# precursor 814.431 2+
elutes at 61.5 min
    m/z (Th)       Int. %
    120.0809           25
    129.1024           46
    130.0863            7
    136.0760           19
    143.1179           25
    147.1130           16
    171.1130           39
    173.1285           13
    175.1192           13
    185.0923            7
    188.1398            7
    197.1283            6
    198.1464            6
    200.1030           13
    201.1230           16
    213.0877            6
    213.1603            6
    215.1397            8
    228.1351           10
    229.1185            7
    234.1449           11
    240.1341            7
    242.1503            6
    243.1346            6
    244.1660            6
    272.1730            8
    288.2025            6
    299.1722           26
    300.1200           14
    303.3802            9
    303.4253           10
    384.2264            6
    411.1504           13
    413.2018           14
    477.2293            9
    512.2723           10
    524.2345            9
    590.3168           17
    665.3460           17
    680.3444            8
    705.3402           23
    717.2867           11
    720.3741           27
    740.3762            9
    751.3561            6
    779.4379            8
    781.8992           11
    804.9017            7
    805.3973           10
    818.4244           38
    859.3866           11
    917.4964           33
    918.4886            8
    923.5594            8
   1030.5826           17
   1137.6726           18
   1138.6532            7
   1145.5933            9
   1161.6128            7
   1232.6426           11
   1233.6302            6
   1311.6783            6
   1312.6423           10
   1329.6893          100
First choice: VAQPSDIVLDLNESK
How sure: high
Next best: none
PTMs: none
Elemental formula: C70H118N18O26
Explained intensity: 63%
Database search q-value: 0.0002
Precursor neutral mass: 1626.847 Da
Order taken from the database: V1-A2, N12-E13
Assigned peaks:
m/z 147.11: y_1
m/z 234.14: y_2
m/z 477.23: y_4
m/z 590.32: y_5
m/z 705.34: y_6
m/z 818.42: y_7
m/z 917.50: y_8
m/z 1030.58: y_9
m/z 1145.59: y_10
m/z 1232.64: y_11
m/z 1329.69: y_12
m/z 665.35: y_12++
m/z 171.11: b_2
m/z 299.17: b_3
m/z 129.10: y_1-H2O
m/z 130.09: y_1-NH3
m/z 1311.68: y_12-H2O
m/z 720.37: y_13-H2O++
m/z 143.12: a_2
m/z 185.09: internal-PS
m/z 200.10: internal-AQ
m/z 201.12: internal-DI-CO
m/z 213.16: internal-IV
m/z 228.14: internal-LN
m/z 229.12: internal-DI
m/z 300.12: internal-PSD
m/z 413.20: internal-PSDI
m/z 512.27: internal-PSDIV

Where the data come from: The proteins underwent trypsin digestion. The peptide ions were fragmented by HCD.